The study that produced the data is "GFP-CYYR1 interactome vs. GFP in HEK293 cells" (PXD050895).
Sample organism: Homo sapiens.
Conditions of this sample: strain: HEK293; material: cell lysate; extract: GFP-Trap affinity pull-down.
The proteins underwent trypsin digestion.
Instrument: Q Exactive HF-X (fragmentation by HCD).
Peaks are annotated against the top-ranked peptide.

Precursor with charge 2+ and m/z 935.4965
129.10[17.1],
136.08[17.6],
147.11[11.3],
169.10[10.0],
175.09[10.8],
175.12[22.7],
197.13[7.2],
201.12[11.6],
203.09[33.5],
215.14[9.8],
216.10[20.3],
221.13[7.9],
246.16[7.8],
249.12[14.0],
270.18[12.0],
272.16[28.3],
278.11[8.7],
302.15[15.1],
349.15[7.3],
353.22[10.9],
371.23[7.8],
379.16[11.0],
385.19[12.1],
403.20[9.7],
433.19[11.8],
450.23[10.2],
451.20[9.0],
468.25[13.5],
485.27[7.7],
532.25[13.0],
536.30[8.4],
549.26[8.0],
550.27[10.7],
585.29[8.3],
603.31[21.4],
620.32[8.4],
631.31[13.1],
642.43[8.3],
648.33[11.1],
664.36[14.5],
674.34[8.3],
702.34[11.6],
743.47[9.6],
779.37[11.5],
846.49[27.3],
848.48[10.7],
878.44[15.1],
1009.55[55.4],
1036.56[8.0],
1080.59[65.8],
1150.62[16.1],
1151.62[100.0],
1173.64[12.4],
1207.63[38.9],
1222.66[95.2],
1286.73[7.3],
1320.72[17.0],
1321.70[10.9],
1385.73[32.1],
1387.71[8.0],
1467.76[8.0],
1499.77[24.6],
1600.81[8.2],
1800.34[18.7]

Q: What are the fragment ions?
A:
mz,ion
175.12,y1
246.16,y2
642.43,y6
743.47,y7
846.49,y8
1009.55,y9
1080.59,y10
1151.62,y11
1222.66,y12
1385.73,y13
1499.77,y14
1600.81,y15
270.18,b3
371.23,b4
485.27,b5
648.33,b6
353.22,b4-H2O
468.25,b5-NH3
631.31,b6-NH3
702.34,b7-NH3
129.10,a2
197.13,internal LT-H2O
215.14,internal LT
216.10,internal TN
272.16,internal GLT
278.11,internal NY
349.15,internal NYA
379.16,internal TNY
136.08,Y immonium

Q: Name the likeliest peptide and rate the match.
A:
  VGLTNYAAAYCTGLLLAR - confident